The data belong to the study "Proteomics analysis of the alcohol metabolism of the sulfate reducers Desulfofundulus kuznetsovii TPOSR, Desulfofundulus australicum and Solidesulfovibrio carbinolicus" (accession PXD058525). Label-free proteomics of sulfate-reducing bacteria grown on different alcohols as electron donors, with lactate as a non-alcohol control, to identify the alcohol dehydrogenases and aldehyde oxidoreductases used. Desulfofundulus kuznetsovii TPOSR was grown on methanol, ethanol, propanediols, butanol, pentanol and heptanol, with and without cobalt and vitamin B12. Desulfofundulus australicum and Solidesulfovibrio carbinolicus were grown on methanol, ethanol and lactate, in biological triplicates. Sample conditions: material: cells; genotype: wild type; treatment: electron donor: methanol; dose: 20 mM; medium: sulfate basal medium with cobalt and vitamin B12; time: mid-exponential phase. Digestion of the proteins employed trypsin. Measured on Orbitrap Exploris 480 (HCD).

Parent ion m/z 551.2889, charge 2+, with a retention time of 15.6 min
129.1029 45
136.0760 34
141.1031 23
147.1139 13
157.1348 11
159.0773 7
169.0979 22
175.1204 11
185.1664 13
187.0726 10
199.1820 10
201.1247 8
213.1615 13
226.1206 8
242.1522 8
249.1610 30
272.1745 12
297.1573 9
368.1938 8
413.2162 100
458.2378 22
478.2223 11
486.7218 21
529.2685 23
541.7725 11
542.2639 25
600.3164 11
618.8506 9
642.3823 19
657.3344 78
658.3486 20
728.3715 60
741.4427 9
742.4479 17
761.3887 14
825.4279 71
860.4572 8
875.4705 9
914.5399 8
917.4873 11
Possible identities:
* LYPAGAAPGER [0.99]
Modified residues: none
Explained intensity: 62%
Cleavages seen: 7 of 10
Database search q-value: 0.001
Protein: Glycosyltransferase RgtA/B/C/D-like domain-containing protein (C3Y92_19470, A0A4P6HT11)
Position in protein: 711-721
Precursor neutral mass: 1100.563 Da
Assignments: y1 = 175.1204; y4 = 458.2378; y5 = 529.2685; y6 = 600.3164; y7 = 657.3344; y8 = 728.3715; y9 = 825.4279; y9^2+ = 413.2162; a2 = 249.1610; int PA-CO = 141.1031; int GE-CO = 159.0773; int PA = 169.0979; int GE = 187.0726; int PAG = 226.1206; int PAGA = 297.1573; int PAGAA = 368.1938; imm Y = 136.0760